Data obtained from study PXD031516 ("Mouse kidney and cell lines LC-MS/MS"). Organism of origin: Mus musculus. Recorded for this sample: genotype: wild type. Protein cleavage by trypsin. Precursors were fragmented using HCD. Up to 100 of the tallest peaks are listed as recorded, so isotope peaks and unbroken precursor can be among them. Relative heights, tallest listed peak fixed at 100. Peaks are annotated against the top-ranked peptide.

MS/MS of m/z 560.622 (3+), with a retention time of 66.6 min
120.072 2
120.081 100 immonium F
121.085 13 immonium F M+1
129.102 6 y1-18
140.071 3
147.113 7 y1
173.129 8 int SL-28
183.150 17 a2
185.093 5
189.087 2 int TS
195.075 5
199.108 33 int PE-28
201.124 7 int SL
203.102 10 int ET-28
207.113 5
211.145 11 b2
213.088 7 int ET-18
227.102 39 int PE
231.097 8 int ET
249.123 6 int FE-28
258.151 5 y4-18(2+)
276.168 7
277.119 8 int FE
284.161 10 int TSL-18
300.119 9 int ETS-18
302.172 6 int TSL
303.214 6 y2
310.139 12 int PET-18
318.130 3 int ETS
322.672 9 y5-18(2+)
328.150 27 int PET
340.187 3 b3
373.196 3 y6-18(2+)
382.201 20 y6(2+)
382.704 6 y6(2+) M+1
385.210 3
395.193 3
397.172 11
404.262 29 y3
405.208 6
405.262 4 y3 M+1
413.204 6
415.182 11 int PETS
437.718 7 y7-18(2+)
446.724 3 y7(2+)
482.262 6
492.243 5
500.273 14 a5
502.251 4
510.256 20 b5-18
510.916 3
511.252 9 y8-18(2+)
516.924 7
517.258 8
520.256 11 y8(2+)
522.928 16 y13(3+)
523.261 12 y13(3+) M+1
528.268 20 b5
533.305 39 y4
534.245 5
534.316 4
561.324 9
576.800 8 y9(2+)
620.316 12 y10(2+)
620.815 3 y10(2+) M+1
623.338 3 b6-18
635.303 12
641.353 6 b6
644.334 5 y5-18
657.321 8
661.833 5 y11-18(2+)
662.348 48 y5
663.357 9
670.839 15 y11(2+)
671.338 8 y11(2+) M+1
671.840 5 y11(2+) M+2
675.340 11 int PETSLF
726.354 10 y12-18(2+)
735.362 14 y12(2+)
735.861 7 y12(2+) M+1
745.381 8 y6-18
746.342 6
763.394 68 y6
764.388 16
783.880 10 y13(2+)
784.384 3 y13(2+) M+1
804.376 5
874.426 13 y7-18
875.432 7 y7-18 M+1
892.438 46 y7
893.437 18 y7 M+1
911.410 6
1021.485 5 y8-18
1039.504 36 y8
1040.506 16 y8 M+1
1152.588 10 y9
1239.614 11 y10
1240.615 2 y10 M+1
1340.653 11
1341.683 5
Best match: LPETSLFETEETRK (confidence 99%)
PTMs: none; Formula: C73H118N18O27; Theoretical neutral mass: 1678.8414 Da; Matched intensity: 84%; Species: Mus musculus; Order not shown by the fragments: none